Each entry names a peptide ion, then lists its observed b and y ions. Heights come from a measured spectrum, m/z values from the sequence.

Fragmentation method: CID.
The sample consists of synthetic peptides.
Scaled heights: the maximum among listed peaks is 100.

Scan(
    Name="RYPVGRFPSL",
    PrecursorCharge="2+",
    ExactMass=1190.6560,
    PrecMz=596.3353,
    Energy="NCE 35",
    mz_array=np.array([872.499,1035.562,365.211,316.187,438.746,516.293,320.172,463.255,530.788,436.753,573.314,676.378,729.415,775.446,219.134,518.285,487.272]),
    intensity_array=np.array([100,67,64,33,26,24,21,19,17,14,14,12,10,7,5,3,2]),
    annotation=["y(8)","y(9)","b(6)(2+)","y(3)","b(7)(2+)","b(4)","b(2)","y(4)","b(9)(2+)","y(8)(2+)","b(5)","y(6)","b(6)","y(7)","y(2)","y(9)(2+)","b(8)(2+)"]
)

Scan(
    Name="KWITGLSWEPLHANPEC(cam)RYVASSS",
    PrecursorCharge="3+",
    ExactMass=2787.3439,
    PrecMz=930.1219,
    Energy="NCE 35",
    mz_array=np.array([1330.632,1181.050,1237.592,1155.510,817.428,844.396,1130.526,1045.473,1101.573,1269.553,1340.590,760.406,1219.607,739.328,1001.957,699.419,1311.710,865.954,724.888,908.918,786.451,769.384,972.530,428.266,1342.158,1687.786,529.313,1255.126,1477.649,1088.542,1170.073,1298.642,315.182,578.259,586.335,656.358,795.870,1010.491,1058.457,599.816,613.283,1198.625,1448.769,350.213,385.196,551.290,635.280]),
    intensity_array=np.array([100,91,89,64,56,50,48,46,34,34,29,27,27,25,22,15,15,14,13,11,9,8,8,7,7,7,6,6,6,5,5,5,3,3,3,3,3,3,3,2,2,2,2,1,1,1,1]),
    annotation=["y(23)(2+)","y(21)(2+)","y(22)(2+)","y(10)","b(14)(2+)","y(15)(2+)","y(20)(2+)","y(18)(2+)","b(9)","y(11)","y(12)","b(13)(2+)","b(20)(2+)","y(13)(2+)","y(17)(2+)","b(6)","b(11)","b(15)(2+)","b(12)(2+)","y(16)(2+)","b(7)","y(7)","b(8)","b(3)","b(23)(2+)","y(15)","b(4)","b(21)(2+)","y(13)","b(18)(2+)","b(19)(2+)","b(22)(2+)","b(2)","y(10)(2+)","b(5)","b(11)(2+)","y(14)(2+)","b(17)(2+)","y(9)","b(10)(2+)","y(6)","b(10)","b(12)","b(6)(2+)","y(7)(2+)","b(9)(2+)","y(11)(2+)"]
)

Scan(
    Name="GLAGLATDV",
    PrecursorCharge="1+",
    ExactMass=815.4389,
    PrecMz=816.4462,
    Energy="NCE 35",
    mz_array=np.array([699.367,483.293,584.340,646.341,412.255,575.304,405.198,518.282,299.171,334.161]),
    intensity_array=np.array([100,60,41,27,25,15,5,5,3,1]),
    annotation=["b(8)","b(6)","b(7)","y(7)","b(5)","y(6)","y(4)","y(5)","b(4)","y(3)"]
)

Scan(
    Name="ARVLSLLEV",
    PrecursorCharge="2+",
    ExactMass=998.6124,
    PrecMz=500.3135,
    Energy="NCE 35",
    mz_array=np.array([441.774,753.498,882.541,473.297,640.414,247.129,377.253,440.298,360.213,560.329,527.330,772.482,228.146]),
    intensity_array=np.array([100,46,34,18,14,12,10,9,8,6,3,2,1]),
    annotation=["b(8)(2+)","b(7)","b(8)","y(4)","b(6)","y(2)","b(7)(2+)","b(4)","y(3)","y(5)","b(5)","y(7)","b(2)"]
)

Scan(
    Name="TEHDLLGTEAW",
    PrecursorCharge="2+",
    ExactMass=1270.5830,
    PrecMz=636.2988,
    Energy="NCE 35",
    mz_array=np.array([1067.500,709.352,996.463,563.246,205.097,534.254,867.421,276.134,596.267,676.330,766.373,405.177,498.735,506.225,483.183,789.414,904.441]),
    intensity_array=np.array([100,47,36,27,24,24,24,21,20,13,10,8,7,6,2,2,1]),
    annotation=["b(10)","b(6)","b(9)","y(5)","y(1)","b(10)(2+)","b(8)","y(2)","b(5)","y(6)","b(7)","y(3)","b(9)(2+)","y(4)","b(4)","y(7)","y(8)"]
)

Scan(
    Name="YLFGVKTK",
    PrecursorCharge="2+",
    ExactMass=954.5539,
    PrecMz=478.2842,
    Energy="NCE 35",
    mz_array=np.array([679.414,532.345,277.155,340.211,396.753,792.498,376.255,424.223,580.313,809.456,147.113,248.160,708.408,405.231]),
    intensity_array=np.array([100,25,23,10,6,5,4,4,4,4,2,2,2,1]),
    annotation=["y(6)","y(5)","b(2)","y(6)(2+)","y(7)(2+)","y(7)","y(3)","b(3)","b(5)","b(7)","y(1)","y(2)","b(6)","b(7)(2+)"]
)

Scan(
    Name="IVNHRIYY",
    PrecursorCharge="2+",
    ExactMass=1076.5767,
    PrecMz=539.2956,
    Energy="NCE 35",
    mz_array=np.array([448.759,433.219,865.432,482.754,733.447,345.145,367.227,751.389,614.330,213.160,620.363,458.229,327.203,376.198,464.262,896.510,182.081,310.685,964.500]),
    intensity_array=np.array([100,92,50,34,31,23,19,18,16,13,9,8,4,4,4,4,3,3,3]),
    annotation=["b(7)(2+)","y(6)(2+)","y(6)","y(7)(2+)","b(6)","y(2)","b(6)(2+)","y(5)","y(4)","b(2)","b(5)","y(3)","b(3)","y(5)(2+)","b(4)","b(7)","y(1)","b(5)(2+)","y(7)"]
)